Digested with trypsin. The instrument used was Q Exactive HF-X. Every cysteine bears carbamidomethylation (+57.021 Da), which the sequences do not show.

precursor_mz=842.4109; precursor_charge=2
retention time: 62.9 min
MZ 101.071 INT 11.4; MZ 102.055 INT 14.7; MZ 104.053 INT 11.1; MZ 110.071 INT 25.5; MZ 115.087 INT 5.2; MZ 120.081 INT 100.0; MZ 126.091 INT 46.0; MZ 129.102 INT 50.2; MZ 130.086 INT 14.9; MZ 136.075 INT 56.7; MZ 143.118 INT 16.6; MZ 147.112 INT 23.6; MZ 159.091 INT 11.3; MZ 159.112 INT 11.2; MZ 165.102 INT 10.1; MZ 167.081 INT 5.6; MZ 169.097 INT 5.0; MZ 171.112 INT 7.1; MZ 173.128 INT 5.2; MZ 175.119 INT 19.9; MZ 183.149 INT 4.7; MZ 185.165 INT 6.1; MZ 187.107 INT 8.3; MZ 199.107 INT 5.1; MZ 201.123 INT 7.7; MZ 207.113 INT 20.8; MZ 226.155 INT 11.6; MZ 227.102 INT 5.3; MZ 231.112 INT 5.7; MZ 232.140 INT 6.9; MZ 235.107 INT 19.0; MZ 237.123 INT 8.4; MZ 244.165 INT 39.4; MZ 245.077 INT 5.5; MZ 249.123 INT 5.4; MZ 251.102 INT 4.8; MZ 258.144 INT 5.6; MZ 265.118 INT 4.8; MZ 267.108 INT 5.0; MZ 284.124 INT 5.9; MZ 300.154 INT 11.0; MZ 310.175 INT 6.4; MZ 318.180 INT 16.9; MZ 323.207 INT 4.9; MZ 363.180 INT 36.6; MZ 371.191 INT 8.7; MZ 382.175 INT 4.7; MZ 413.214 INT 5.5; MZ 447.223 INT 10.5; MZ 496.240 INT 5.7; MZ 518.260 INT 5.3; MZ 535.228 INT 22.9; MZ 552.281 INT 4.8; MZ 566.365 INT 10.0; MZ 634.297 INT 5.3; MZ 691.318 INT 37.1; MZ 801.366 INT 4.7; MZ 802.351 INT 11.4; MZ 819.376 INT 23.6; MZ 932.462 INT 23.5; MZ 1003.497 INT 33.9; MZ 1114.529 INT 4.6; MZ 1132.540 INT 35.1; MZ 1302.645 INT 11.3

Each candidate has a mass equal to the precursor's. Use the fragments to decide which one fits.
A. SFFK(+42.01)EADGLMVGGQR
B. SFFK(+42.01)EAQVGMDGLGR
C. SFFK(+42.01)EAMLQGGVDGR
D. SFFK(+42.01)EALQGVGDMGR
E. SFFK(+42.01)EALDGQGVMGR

D, i.e. SFFK(+42.01)EALQGVGDMGR. Matching b and y ions: 10 for A, 9 for B, 9 for C, 14 for D and 11 for E.

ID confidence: highly likely
Peak assignments: 101.071 immonium Q, 102.055 immonium E, 104.053 immonium M, 120.081 immonium F, 126.091 immonium K(ac)-NH3, 143.118 immonium K(ac), 175.119 y1, 207.113 a2, 232.140 y2, 235.107 b2, 300.154 internal K(+42.01)E, 318.180 internal FK(+42.01), 363.180 y3, 371.191 internal K(+42.01)EA, 382.175 b3, 447.223 internal FK(+42.01)E, 518.260 internal FK(+42.01)EA, 535.228 y5, 552.281 b4, 634.297 y6, 691.318 y7, 801.366 y8-H2O, 802.351 y8-NH3, 819.376 y8, 932.462 y9, 1003.497 y10, 1114.529 y11-H2O, 1132.540 y11, 1302.645 y12